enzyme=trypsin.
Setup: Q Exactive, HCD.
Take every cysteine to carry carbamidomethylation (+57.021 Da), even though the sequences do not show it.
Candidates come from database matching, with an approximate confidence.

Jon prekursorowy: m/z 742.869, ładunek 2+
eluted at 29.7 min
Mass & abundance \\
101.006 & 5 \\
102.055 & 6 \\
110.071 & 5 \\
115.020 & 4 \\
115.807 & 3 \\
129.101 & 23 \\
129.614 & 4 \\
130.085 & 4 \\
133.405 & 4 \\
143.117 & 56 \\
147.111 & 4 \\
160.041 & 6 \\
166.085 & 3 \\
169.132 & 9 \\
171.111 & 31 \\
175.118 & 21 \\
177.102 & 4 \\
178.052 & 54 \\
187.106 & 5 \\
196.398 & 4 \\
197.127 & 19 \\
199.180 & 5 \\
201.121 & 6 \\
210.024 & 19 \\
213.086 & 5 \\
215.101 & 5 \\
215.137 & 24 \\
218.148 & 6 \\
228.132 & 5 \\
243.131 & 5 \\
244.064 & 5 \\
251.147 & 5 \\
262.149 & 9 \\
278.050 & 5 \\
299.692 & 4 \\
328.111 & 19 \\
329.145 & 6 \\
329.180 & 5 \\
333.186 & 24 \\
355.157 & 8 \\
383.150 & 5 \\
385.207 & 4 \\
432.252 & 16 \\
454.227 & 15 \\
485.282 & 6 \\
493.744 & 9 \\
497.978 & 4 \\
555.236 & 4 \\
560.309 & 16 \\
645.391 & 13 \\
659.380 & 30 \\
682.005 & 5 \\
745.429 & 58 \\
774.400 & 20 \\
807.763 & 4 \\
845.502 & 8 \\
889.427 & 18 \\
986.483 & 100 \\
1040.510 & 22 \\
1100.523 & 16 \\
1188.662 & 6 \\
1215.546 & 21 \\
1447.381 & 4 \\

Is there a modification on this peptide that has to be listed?
None.

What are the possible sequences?
GIVDNPDDVQVASR
Certainty: almost certain
Alternative assignments: nothing close

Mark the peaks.
a2 at 143.117 | b2 at 171.111 | y1 at 175.118 | VD-CO internal at 187.106 | PD internal at 213.086 | VD internal at 215.101 | VQ internal at 228.132 | y2 at 262.149 | PDD internal at 328.111 | VDN internal at 329.145 | y3 at 333.186 | b4 at 385.207 | y4 at 432.252 | y9^2+ at 493.744 | PDDVQ internal at 555.236 | y5 at 560.309 | y6 at 659.380 | y7 at 774.400 | y8 at 889.427 | y9 at 986.483 | y10 at 1100.523 | y11 at 1215.546

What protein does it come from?
RNA-binding protein KhpA (khpA, P0A4Q4), residues 12 to 25.

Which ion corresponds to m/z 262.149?
m/z 262.149 = y2; the last 2 residues (SR), charge 1+.

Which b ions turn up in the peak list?
b2 and b4.

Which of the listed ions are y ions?
y1, y2, y3, y4, y5, y6, y7, y8, y9, y10 and y11.